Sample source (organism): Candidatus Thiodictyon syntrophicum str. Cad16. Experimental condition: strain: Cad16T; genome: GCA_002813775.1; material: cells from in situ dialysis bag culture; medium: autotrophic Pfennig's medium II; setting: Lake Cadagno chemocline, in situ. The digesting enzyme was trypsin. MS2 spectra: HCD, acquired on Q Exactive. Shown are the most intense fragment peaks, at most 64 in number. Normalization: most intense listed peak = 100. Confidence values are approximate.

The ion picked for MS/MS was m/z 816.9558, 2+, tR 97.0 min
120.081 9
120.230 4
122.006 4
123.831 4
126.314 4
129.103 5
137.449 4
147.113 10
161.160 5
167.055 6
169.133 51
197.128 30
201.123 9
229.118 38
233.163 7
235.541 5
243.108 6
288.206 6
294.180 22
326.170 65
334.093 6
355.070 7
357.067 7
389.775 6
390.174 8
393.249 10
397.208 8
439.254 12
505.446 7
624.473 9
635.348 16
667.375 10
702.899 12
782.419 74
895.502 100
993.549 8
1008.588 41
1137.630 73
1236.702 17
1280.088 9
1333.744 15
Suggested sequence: LDAPVEILFNQVFK
Est. probability: 0.99
Alternatives: none
Mods: none; Elemental formula: C78H121N17O21; Bonds covered: 11 of 13; Stretches of unproven order: L1-D2, N10-Q11
Interpreted peaks: {"120.081": "imm. F", "129.103": "y1-H2O", "147.113": "y1", "169.133": "PV-CO internal", "197.128": "PV internal", "201.123": "a2", "229.118": "b2", "243.108": "NQ internal", "294.180": "y2", "326.170": "PVE internal", "390.174": "FNQ internal", "393.249": "y3", "397.208": "b4", "439.254": "PVEI internal", "635.348": "y5", "667.375": "y11(2+)", "702.899": "y12(2+)", "782.419": "y6", "895.502": "y7", "1008.588": "y8", "1137.630": "y9", "1236.702": "y10", "1333.744": "y11"}